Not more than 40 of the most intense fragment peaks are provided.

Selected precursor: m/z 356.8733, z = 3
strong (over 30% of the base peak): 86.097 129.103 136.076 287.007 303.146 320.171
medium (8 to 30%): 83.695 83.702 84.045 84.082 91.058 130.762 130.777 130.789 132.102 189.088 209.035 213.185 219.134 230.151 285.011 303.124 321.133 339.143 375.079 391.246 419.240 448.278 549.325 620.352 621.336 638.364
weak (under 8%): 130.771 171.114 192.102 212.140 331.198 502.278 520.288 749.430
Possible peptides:
- YRVTTKTSL (confidence 99%)
Modifications: none
Calculated monoisotopic mass: 1067.5975 Da
Matched intensity: 58%
Cleavages seen: 7 of 8
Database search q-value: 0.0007
Protein match: Sorting nexin-2 (SNX2, O60749)
Organism: Homo sapiens
Neutral mass: 1067.598 Da
Ions assigned:
m/z 86.097: Imm-L/I
m/z 303.146: b2-NH3
m/z 320.171: b2
m/z 136.076: Imm-Y
m/z 84.082: Imm-K-NH3
m/z 132.102: y1
m/z 230.151: internal TK
m/z 448.278: y4
m/z 419.240: b3
m/z 549.325: y5
m/z 219.134: y2
m/z 189.088: internal TS
m/z 621.336: b5
m/z 391.246: a3
m/z 331.198: internal TTK
m/z 502.278: b4-H2O
m/z 212.140: internal TK-H2O
m/z 520.288: b4
m/z 749.430: b6

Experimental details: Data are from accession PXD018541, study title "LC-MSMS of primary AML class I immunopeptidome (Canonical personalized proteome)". Material from Homo sapiens was analysed. A protease was not used on the sample before the peptides were measured. The instrument used was Q Exactive HF.